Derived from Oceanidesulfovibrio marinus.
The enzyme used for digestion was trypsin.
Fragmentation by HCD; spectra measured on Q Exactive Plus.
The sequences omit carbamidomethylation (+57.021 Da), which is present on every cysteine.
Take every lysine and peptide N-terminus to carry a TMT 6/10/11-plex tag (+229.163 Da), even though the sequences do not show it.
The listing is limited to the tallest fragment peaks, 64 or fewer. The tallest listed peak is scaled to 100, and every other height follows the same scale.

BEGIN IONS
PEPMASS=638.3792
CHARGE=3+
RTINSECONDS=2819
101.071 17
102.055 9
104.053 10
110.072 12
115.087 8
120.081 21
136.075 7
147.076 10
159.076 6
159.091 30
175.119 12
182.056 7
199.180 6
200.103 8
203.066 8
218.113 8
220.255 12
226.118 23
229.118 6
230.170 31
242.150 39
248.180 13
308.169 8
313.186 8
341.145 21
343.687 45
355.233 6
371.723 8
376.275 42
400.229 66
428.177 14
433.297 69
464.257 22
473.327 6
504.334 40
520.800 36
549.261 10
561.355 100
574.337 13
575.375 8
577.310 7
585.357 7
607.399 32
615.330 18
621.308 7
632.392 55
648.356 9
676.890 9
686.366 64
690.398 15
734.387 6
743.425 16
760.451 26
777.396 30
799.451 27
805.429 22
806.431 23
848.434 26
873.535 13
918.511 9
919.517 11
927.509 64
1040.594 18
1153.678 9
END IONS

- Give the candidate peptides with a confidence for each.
  GAQEALQILQAGAGK
Certainty: near certain, 99%

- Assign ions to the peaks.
  101.07 -> immonium Q, 102.06 -> immonium E, 200.10 -> int(AQ), 230.17 -> whole tag, 242.15 -> int(LQ), 313.19 -> int(ALQ), 355.23 -> int(LQI), 376.28 -> y1, 433.30 -> y2, 504.33 -> y3, 561.36 -> y4, 615.33 -> b4, 632.39 -> y5, 686.37 -> b5, 743.43 -> y6-NH3, 760.45 -> y6, 799.45 -> b6, 873.54 -> y7, 927.51 -> b7, 1040.59 -> b8, 1153.68 -> b9

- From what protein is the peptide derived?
  Response regulator (E8L03_20645, A0ABX6NLR5), residues 456 to 470 (shared; other genes: 1).

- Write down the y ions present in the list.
  y1, y2, y3, y4, y5, y6 and y7.